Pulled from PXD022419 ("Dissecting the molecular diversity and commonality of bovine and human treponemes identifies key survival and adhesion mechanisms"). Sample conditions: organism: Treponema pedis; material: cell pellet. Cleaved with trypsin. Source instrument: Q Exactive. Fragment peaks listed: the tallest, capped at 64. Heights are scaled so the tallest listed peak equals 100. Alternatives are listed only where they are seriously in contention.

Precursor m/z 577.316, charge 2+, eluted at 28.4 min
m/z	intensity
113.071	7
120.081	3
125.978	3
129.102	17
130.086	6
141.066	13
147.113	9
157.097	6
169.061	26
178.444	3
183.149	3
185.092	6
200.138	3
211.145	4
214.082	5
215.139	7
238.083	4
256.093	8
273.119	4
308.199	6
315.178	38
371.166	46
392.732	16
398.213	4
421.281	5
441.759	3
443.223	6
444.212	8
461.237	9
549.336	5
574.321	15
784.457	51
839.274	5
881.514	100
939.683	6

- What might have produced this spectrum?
  NASPPLIQGEK - firm

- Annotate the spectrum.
  147.113: y1+, 461.237: y4+, 574.321: y5+, 784.457: y7+, 392.732: y7++, 881.514: y8+, 273.119: b3+, 129.102: y1-H2O+, 130.086: y1-NH3+, 443.223: y4-H2O+, 444.212: y4-NH3+, 169.061: b2-NH3+, 256.093: b3-NH3+, 157.097: int. SP-CO, 183.149: int. PL-CO, 185.092: int. SP, 211.145: int. PL, 308.199: int. PPL, 421.281: int. PPLI, 549.336: int. PPLIQ